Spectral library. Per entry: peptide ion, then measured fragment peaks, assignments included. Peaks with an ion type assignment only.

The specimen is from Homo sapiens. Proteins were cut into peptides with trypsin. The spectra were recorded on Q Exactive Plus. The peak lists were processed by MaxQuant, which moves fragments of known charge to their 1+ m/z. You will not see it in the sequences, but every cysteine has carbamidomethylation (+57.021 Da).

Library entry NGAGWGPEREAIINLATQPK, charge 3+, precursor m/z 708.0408
101.071 24 imm Q
129.102 62 y1-H2O
147.113 23 y1
159.092 33 imm W
172.071 76 b2
226.082 28 b3-NH3
228.134 42 y4-H2O(2+)
243.109 59 b3
244.165 75 y2
473.269 28 y4
544.307 80 y5
563.254 32 b11(2+)
657.389 36 y6
771.436 100 y7
790.446 56 y14(2+)
810.433 26 y15-NH3(2+)
884.520 69 y8
976.015 24 y18(2+)
1125.501 28 b11
1238.579 31 b12
1631.810 999 b16-H2O
1636.899 246 y15
1822.984 113 y16
1880.004 365 y17
How sure: 99%

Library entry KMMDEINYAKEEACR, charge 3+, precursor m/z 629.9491
102.055 200 imm E
136.075 508 imm Y
175.117 305 y1
664.267 376 y5
749.330 108 y12(2+)
792.361 212 y6
863.390 212 y7
1026.452 90 y8
1382.610 157 y11
1628.700 906 y13
1759.732 999 y14
How sure: 99%